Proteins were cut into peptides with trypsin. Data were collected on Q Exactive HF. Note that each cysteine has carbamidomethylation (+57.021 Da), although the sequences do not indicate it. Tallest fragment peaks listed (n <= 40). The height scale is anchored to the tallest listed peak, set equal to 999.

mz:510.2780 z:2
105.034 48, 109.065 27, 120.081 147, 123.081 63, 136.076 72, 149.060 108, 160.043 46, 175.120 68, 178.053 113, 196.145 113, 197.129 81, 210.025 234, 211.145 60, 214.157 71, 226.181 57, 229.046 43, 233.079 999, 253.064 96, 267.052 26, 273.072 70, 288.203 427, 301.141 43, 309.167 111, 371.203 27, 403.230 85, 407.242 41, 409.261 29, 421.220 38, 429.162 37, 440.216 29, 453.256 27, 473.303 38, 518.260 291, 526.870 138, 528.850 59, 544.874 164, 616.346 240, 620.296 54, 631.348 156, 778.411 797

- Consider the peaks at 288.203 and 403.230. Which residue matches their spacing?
  The gap is 115.027, which matches aspartate (D), residue mass 115.027.

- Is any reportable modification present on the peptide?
  No reportable modification.

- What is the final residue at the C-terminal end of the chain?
  R, arginine.

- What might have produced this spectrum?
  QIFIDDLR (99%)

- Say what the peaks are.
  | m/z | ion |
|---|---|
| 120.081 | imm F |
| 175.120 | y1 |
| 214.157 | a2 |
| 288.203 | y2 |
| 371.203 | b3-H2O |
| 403.230 | y3 |
| 518.260 | y4 |
| 631.348 | y5 |
| 778.411 | y6 |

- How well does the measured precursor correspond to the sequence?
  That is an error of -3.2 ppm, since the calculated m/z is 510.2796.

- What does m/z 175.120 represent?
  It is y1 at m/z 175.120: the last residue (R), charge 1+.

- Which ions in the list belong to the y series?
  y1, y2, y3, y4, y5 and y6.

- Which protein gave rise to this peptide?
  argininosuccinate synthase (CHLRE_09g416050v5, A8J506), residues 95 to 102.